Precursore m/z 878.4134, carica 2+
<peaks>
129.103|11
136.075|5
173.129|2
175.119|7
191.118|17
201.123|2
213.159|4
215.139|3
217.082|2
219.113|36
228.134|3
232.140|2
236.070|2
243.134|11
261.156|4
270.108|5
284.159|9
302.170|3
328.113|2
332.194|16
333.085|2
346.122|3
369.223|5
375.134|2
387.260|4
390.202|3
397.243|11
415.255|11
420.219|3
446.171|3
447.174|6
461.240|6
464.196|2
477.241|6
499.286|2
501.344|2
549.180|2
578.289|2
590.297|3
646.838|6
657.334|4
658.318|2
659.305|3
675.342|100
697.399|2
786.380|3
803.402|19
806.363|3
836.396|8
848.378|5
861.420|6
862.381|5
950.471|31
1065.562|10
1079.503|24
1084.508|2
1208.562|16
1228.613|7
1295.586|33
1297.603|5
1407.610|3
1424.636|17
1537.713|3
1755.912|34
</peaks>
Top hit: AFLESEEFQPTGSTGR - confident
Mods: none | Formula: C76H114N20O28 | Calculated mass: 1754.8111 Da | Precursor mass error: +0.6 ppm | Explained intensity: 66% | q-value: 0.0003 | Protein's organism: Nematostella vectensis | Observed mass: 1754.812 Da
Interpreted peaks: 175.119 [y1 +R]; 232.140 [y2 +G]; 420.219 [y4 +ST]; 477.241 [y5 +G]; 578.289 [y6 +T]; 675.342 [y7 +P]; 803.402 [y8 +Q]; 950.471 [y9 +F]; 1079.503 [y10 +E]; 1208.562 [y11 +E]; 1295.586 [y12 +S]; 1424.636 [y13 +E]; 1537.713 [y14 +L]; 219.113 [b2 +AF]; 332.194 [b3 +L]; 461.240 [b4 +E]; 806.363 [b7 +SEE]; 657.334 [y7-18]; 658.318 [y7-17]; 786.380 [y8-17]; 1407.610 [y13-17]; 659.305 [b6-18]; 191.118 [a2]; 215.139 [internal LE-28]; 217.082 [internal ES]; 243.134 [internal LE]; 328.113 [internal ESE-18]; 346.122 [internal ESE]; 390.202 [internal FLE]

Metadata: The specimen is from Nematostella vectensis. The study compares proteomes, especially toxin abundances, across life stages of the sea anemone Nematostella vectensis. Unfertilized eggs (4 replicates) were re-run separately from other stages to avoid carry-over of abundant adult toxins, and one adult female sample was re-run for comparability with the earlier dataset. Cleavage enzyme: trypsin. Instrument used: Q Exactive. Where isotope peaks gave a fragment's charge, it was converted to its singly charged m/z.